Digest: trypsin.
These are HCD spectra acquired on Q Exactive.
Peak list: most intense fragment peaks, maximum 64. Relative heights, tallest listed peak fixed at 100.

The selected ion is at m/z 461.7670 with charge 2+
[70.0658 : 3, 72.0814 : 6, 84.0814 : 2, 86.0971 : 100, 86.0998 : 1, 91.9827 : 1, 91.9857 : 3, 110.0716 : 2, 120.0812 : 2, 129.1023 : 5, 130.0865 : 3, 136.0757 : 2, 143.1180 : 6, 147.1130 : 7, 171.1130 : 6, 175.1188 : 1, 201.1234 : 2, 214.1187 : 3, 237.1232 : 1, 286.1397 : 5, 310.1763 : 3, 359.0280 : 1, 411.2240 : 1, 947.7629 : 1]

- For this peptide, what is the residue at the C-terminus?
  K = lysine.

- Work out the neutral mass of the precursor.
  Take the m/z, subtract 1.00728, multiply what remains by 2, and you get 921.519 Da.

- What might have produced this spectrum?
  LGDIITYK (prob. 99%)

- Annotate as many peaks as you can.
  84.0814 (imm K-NH3); 86.0971 (imm L/I); 129.1023 (y1-H2O); 130.0865 (y1-NH3); 136.0757 (imm Y); 143.1180 (a2); 147.1130 (y1); 171.1130 (b2); 286.1397 (b3); 310.1763 (y2); 411.2240 (y3)